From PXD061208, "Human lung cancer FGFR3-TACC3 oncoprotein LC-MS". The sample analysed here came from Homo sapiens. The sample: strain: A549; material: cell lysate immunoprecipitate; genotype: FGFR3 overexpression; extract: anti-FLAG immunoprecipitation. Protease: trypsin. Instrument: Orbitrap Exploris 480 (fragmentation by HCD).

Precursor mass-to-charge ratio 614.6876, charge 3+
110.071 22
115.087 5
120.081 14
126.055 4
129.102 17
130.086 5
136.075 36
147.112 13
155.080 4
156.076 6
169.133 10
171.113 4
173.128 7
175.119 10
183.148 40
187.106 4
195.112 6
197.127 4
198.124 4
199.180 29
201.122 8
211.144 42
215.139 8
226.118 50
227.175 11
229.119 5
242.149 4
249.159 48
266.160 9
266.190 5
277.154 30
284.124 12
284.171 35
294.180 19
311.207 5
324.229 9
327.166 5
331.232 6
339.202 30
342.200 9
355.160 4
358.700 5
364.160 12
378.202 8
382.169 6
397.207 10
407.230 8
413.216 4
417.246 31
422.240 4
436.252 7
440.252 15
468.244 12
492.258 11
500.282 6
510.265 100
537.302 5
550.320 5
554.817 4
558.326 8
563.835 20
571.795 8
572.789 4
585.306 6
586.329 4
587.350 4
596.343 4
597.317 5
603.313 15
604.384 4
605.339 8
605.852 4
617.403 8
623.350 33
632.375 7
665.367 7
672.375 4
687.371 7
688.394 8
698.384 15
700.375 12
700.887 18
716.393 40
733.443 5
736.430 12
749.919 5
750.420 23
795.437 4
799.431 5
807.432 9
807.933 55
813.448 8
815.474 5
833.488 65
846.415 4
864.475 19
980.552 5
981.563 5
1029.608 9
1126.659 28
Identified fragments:
ion	m/z
y4	510.265
y7	833.488
int PQ	226.118
a2	249.159
int LP	211.144
b6	716.393
int LP-CO	183.148
imm(Y)	136.075
y2	284.171
y5	623.350
y7 2+	417.246
int PQL	339.202
b2	277.154
int II-CO	199.180
y10	1126.659
imm(H)	110.071
y10 2+	563.835
int PPV	294.180
y1-H2O	129.102
int LTPQ	440.252
b5	603.313
b6-H2O	698.384
y1	147.112
int PEH	364.160
y6	736.430
y4-H2O	492.258
int II	227.175
int PV-CO	169.133
y9	1029.608
y2-H2O	266.160
int PII	324.229
b3	378.202
y5-H2O	605.339
b7	813.448
int LT	215.139
int PPVPII	617.403
int PQLPPV	632.375
int PQLP	436.252
b5-H2O	585.306
int PP	195.112
int PIIPE	550.320
y1-NH3	130.086
y7-H2O	815.474
int TPQ	327.166
int PV	197.127
y3	413.216
int PQ-CO	198.124
int QL	242.149
b7-H2O	795.437
Call: YLTPQLPPVPIIPEHK (prob. 99%)
Mods: none; Calculated monoisotopic mass: 1841.0451 Da; Explained intensity: 70%; Backbone bonds with an ion: 12 of 15; From protein: Krueppel-like factor 5 (KLF5, Q13887); Protein positions: 95-110; Organism: Homo sapiens; Neutral mass: 1841.041 Da